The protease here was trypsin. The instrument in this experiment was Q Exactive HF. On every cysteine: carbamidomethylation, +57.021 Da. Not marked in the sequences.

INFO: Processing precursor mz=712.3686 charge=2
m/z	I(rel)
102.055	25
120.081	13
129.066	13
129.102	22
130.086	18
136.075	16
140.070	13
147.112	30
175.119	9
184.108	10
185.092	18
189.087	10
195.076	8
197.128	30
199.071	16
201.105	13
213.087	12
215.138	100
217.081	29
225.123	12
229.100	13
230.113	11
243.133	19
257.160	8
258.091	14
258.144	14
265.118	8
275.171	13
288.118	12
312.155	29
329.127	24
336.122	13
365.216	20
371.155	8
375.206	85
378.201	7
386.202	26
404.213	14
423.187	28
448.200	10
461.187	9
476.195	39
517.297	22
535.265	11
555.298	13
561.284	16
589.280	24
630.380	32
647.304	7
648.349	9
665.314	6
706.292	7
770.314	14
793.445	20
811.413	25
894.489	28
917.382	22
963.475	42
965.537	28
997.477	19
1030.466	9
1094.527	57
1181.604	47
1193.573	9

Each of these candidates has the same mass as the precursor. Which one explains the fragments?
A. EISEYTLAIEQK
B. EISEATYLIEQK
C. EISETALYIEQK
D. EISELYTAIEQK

The answer is B.

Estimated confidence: very strong
Matched peaks:
a2 215.138
y10 1181.604
y5 630.380
y1 147.112
b3-H2O 312.155
y8 965.537
y7 894.489
y3-H2O 386.202
a1 102.055
y1-H2O 129.102
y4 517.297
y6 793.445
b2 243.133
y1-NH3 130.086
imm(Y) 136.075
y2-NH3 258.144
y3 404.213
y2 275.171
internal-SEA 288.118
b2-H2O 225.123
y2-H2O 257.160
internal-TYL 378.201
Apparently also in the isolation window: VTEPGEYLCSIR, 2+, precursor 712.35. Ions: y1 175.119, y4 535.265, y5 648.349, y6 811.413, y8 997.477, y9 1094.527